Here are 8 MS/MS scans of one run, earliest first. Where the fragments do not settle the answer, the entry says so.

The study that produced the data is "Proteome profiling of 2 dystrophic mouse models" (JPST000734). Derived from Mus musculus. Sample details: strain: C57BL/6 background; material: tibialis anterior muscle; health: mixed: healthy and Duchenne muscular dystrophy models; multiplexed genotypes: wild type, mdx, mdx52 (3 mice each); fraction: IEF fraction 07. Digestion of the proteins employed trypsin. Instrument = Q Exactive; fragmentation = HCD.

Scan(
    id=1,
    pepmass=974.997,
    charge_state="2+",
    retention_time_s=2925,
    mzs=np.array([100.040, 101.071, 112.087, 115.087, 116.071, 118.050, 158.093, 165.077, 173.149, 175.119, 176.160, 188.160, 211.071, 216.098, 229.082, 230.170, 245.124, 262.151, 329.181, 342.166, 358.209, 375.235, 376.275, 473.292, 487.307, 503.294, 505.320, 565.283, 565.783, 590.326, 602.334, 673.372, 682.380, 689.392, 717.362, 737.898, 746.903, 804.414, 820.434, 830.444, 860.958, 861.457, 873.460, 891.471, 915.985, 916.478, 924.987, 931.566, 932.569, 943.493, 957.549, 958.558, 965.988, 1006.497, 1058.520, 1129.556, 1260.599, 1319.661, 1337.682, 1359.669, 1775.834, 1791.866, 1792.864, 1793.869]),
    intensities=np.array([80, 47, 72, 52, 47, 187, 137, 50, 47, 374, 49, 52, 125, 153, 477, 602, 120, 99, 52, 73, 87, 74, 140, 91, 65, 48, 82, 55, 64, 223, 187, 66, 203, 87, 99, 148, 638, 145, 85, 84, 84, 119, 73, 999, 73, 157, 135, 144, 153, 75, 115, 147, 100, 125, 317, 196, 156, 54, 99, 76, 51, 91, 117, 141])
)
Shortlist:
1. (tmt)-QLDEK(succ)DAMVSQLSR	good, 90%
Annotation: y1 = 175.119, y2 = 262.151, y3 = 375.235, y4 = 503.294, y5 = 590.326, y6 = 689.392, y7 = 820.434, y8 = 891.471, y9 = 1006.497, b5 = 943.493, b6 = 1058.520, b7 = 1129.556, b7^2 = 565.283, b8 = 1260.599, b9 = 1359.669, y1-NH3 = 158.093, y2-NH3 = 245.124, y3-NH3 = 358.209, y8-H2O = 873.460, prec-H2O^2 = 965.988, int(SQL) = 329.181, imm Q = 101.071, imm R-NH3 = 112.087, whole tag = 230.170, b7^2+i = 565.783

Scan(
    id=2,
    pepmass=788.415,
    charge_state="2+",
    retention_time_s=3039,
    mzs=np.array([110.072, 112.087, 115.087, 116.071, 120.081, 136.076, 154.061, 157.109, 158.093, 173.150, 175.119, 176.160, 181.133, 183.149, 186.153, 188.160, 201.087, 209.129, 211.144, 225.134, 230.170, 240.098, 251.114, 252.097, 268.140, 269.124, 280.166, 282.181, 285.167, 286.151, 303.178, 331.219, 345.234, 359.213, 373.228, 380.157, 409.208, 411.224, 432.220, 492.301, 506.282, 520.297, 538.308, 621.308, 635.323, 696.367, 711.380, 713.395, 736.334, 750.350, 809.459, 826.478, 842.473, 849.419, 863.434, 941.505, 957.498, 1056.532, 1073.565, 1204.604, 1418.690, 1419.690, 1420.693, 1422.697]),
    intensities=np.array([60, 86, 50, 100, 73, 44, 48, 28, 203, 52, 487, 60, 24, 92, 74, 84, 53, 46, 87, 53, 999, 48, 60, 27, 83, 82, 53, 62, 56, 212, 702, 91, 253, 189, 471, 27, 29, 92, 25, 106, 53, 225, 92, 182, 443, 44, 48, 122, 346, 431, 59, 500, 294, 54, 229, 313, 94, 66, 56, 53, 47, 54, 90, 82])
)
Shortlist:
1. (tmt)-E(me)FDDLPLAEQR	good, 90%
Annotation: y1 = 175.119, y2 = 303.178, y3 = 432.220, y6 = 713.395, y7 = 826.478, y8 = 941.505, y9 = 1056.532, b1 = 373.228, b2 = 520.297, b3 = 635.323, b4 = 750.350, b5 = 863.434, b7 = 1073.565, y1-H2O = 157.109, y1-NH3 = 158.093, y2-H2O = 285.167, y2-NH3 = 286.151, y6-NH3 = 696.367, y7-NH3 = 809.459, a1 = 345.234, a2 = 492.301, int(LP-CO) = 183.149, int(AE) = 201.087, int(LP) = 211.144, int(PLA) = 282.181, int(PLAE) = 411.224, imm R-NH3 = 112.087, imm F = 120.081, whole tag = 230.170

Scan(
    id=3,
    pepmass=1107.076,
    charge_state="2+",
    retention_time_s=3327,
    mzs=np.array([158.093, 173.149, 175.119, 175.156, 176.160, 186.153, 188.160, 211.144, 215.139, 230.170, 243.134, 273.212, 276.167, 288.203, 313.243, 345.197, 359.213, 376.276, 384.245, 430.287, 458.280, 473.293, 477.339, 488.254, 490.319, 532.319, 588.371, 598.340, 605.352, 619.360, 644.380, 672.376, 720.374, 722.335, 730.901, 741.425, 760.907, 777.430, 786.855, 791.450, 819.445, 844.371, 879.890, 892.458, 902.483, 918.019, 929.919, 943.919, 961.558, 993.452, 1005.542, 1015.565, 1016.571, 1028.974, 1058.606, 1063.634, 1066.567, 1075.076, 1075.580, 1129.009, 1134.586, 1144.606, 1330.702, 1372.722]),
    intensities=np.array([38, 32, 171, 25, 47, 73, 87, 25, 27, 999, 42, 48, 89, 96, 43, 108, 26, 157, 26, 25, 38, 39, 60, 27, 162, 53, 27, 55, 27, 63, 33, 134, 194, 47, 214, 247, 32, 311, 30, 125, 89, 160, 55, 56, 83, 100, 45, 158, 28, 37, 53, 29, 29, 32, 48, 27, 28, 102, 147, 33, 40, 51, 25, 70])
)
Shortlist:
1. (tmt)-VDK(succ)FM(ox)IELDGTENK(tmt)	good, 85%
2. anything else	speculative, 15%
Annotation: y1 = 376.276, y2 = 490.319, y3 = 619.360, y5 = 777.430, y6 = 892.458, y7 = 1005.542, y8 = 1134.586, b3 = 672.376, b4 = 819.445, y2-NH3 = 473.293, y10-CH4SO = 1330.702, b5-CH4SO = 902.483, b6-CH4SO = 1015.565, b7-CH4SO = 1144.606, b9-CH4SO = 1372.722, a3 = 644.380, a4 = 791.450, prec-CH4SO^2 = 1075.076, whole tag = 230.170, b6-CH4SO+i = 1016.571, prec-CH4SO^2+i = 1075.580

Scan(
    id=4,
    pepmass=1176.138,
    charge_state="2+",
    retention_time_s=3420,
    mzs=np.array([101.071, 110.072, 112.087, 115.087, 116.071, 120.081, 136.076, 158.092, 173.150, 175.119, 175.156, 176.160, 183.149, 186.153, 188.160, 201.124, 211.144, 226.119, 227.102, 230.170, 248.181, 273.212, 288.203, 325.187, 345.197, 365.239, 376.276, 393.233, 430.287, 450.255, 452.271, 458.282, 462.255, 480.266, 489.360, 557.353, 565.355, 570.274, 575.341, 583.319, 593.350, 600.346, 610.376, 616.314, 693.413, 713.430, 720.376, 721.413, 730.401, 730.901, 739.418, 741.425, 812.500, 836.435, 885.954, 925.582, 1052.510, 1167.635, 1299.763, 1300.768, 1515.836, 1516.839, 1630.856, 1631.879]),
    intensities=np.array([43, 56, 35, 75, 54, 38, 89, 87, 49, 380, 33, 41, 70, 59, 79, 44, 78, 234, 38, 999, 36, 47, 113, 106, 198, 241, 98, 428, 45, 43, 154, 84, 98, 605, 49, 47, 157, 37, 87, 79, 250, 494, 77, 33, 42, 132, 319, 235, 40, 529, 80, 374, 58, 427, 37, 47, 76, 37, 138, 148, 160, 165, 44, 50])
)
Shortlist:
1. (tmt)-YSIQN(deam)TDSSSLLVIPQVTR	firm, 99%
Annotation: y1 = 175.119, y5 = 600.346, y6 = 713.430, y7 = 812.500, y8 = 925.582, y12 = 1299.763, y14 = 1515.836, y15 = 1630.856, b1 = 393.233, b2 = 480.266, b3 = 593.350, b4 = 721.413, b5 = 836.435, b7 = 1052.510, y1-NH3 = 158.092, y5-NH3 = 583.319, b2-H2O = 462.255, b3-H2O = 575.341, a1 = 365.239, a2 = 452.271, a3 = 565.355, a4 = 693.413, int(IP-CO) = 183.149, int(SI) = 201.124, int(IP) = 211.144, int(PQ) = 226.119, int(PQV) = 325.187, imm Q = 101.071, imm R-NH3 = 112.087, imm Y = 136.076, whole tag = 230.170, y12+i = 1300.768, y14+i = 1516.839

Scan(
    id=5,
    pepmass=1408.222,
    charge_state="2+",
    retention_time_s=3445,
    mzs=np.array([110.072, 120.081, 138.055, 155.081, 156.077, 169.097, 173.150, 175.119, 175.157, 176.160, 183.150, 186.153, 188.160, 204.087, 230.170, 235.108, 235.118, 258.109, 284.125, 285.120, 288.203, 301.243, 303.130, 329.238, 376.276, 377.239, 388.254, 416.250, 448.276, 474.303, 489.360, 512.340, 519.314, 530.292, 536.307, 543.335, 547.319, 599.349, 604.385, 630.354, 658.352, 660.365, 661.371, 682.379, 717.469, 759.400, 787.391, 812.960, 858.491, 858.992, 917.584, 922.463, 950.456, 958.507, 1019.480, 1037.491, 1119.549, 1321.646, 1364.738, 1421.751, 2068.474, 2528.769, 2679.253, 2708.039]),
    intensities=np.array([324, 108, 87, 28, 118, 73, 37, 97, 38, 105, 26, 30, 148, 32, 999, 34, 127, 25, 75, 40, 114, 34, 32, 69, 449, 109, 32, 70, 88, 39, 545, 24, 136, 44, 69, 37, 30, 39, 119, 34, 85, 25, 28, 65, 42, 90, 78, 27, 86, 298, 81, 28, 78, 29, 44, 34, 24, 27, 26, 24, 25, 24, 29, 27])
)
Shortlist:
1. (tmt)-WGGQEYSVTTLSEDDTVLDLK(tmt) as its M+1 isotope	firm, 99%
Annotation: y1 = 376.276, y2 = 489.360, y3 = 604.385, y4 = 717.469, y6 = 917.584, b1 = 416.250, b3 = 530.292, b4 = 658.352, b5 = 787.391, b6 = 950.456, b7 = 1037.491, b7-H2O = 1019.480, a1 = 388.254, a4 = 630.354, a5 = 759.400, a6 = 922.463, whole tag = 230.170

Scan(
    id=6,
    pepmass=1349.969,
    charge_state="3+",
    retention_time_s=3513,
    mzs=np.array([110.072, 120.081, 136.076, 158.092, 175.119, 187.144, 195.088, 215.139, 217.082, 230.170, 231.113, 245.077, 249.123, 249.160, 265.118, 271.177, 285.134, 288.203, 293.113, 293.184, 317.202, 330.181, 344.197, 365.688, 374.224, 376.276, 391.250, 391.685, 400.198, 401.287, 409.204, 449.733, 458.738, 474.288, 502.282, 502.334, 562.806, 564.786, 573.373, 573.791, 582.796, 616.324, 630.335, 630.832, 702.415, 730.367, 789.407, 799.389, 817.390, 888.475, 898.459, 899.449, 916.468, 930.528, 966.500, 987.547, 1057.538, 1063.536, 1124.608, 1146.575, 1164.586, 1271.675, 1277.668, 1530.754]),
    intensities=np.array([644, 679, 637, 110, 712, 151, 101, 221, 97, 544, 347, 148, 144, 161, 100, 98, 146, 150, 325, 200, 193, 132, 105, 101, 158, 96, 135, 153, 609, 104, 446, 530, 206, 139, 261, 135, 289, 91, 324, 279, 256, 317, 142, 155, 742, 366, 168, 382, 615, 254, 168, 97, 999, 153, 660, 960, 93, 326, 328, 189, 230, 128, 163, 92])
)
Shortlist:
1. (tmt)-SGQNNSVFTLYELTSGEDTEDEEFHGLDEATLLR as its M+2 isotope	firm, 99%
Annotation: y1 = 175.119, y2 = 288.203, y3 = 401.287, y4 = 502.334, y5 = 573.373, y6 = 702.415, y8 = 930.528, y9 = 987.547, y10 = 1124.608, y10^2 = 562.806, y11 = 1271.675, b1 = 317.202, b2 = 374.224, b3 = 502.282, b4 = 616.324, b5 = 730.367, b7 = 916.468, b8 = 1063.536, b9 = 1164.586, b10 = 1277.668, y1-NH3 = 158.092, y2-NH3 = 271.177, b6-H2O = 799.389, b7-H2O = 898.459, b7-NH3 = 899.449, b9-H2O = 1146.575, a3 = 474.288, a7 = 888.475, int(TL-CO) = 187.144, int(HG) = 195.088, int(TL) = 215.139, int(DT) = 217.082, int(FT-H2O) = 231.113, int(ED) = 245.077, int(FT) = 249.123, int(YE-CO) = 265.118, int(FH) = 285.134, int(YE) = 293.113, imm H = 110.072, imm F = 120.081, imm Y = 136.076, whole tag = 230.170

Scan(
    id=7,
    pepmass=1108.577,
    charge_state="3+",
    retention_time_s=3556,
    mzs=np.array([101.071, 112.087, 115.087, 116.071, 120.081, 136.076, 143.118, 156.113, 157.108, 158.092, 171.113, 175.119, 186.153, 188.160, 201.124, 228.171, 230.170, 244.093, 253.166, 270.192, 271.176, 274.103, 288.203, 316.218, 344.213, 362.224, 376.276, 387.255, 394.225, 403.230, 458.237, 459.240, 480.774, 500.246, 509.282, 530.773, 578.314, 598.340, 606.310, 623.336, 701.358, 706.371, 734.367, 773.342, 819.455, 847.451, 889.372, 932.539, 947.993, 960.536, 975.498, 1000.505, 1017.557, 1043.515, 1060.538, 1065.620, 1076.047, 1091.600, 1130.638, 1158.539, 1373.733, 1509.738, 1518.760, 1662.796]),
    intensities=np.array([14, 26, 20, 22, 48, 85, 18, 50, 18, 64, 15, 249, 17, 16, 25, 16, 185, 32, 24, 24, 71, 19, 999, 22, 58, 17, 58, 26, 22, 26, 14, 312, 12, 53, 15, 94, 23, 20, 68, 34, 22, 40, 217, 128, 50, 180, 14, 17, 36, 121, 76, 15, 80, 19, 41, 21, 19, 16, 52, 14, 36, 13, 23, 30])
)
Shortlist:
1. (tmt)-NDFQLIGIQDGYLSLLQDSGEVREDLR as its M+1 isotope	firm, 99%
Annotation: y1 = 175.119, y2 = 288.203, y3 = 403.230, y6^2 = 394.225, y9 = 1060.538, y9^2 = 530.773, y17^2 = 975.498, b1 = 344.213, b2 = 459.240, b3 = 606.310, b4 = 734.367, b5 = 847.451, b6 = 960.536, b7 = 1017.557, b8 = 1130.638, b10 = 1373.733, y1-H2O = 157.108, y1-NH3 = 158.092, y2-H2O = 270.192, y2-NH3 = 271.176, y9-NH3 = 1043.515, y10-NH3 = 1158.539, b25-NH3^2 = 1509.738, a1 = 316.218, a3 = 578.314, a4 = 706.371, a5 = 819.455, a6 = 932.539, int(IG-CO) = 143.118, int(IG) = 171.113, int(LS) = 201.124, int(QD) = 244.093, int(SGE) = 274.103, int(VRED) = 500.246, imm Q = 101.071, imm R-NH3 = 112.087, imm F = 120.081, imm Y = 136.076, whole tag = 230.170

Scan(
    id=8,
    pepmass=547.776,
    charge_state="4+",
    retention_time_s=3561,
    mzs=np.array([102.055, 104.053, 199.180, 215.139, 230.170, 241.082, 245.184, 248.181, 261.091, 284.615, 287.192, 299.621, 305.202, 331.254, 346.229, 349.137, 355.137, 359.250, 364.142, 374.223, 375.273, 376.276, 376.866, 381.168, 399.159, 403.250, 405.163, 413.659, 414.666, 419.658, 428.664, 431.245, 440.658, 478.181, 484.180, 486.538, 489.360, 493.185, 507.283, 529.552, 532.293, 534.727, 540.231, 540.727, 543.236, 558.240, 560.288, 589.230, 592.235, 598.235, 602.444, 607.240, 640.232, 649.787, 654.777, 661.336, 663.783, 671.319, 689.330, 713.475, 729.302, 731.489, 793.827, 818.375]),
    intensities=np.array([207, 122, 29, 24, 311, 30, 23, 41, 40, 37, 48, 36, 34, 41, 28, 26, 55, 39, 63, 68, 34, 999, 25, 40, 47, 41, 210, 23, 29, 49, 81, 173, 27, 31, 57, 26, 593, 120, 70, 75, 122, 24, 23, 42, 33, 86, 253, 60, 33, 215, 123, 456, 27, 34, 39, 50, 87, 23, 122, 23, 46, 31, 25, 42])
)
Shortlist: not identified